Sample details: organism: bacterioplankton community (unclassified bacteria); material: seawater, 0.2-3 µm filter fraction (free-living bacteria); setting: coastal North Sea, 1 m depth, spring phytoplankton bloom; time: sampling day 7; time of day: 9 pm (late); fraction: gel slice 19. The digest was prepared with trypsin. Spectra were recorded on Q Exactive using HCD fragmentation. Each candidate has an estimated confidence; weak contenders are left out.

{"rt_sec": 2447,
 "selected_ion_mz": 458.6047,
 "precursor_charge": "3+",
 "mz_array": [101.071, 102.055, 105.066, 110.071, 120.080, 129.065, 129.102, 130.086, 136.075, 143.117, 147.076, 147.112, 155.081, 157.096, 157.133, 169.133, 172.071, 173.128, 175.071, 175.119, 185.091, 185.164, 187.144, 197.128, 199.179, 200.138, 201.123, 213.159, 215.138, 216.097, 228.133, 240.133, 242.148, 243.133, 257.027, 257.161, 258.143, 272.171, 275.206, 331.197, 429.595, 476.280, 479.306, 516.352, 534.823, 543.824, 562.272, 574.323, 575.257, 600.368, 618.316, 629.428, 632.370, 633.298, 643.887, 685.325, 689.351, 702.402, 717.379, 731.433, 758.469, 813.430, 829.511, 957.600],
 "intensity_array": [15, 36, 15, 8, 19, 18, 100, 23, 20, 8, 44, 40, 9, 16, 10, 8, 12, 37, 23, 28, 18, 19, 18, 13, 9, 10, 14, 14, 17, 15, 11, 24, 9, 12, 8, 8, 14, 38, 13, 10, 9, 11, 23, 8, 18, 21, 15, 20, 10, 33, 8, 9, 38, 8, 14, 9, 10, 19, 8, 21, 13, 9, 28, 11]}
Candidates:
* SSIEKAELQIKK	0.99
Modified residues: none
Monoisotopic mass: 1372.7926 Da
Error: -0.2 ppm
Share of listed intensity explained: 41%
Backbone bonds with an ion: 10 of 11
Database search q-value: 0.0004
Matched peaks:
ion	m/z
imm Q	101.07
imm E	102.06
y1-H2O	129.10
y1-NH3	130.09
a2	147.08
y1	147.11
b2	175.07
y2	275.21
y8(2+)	479.31
y4	516.35
y9-H2O(2+)	534.82
y9(2+)	543.82
y10(2+)	600.37
y5	629.43
y11(2+)	643.89
y6	758.47
y7	829.51
y8	957.60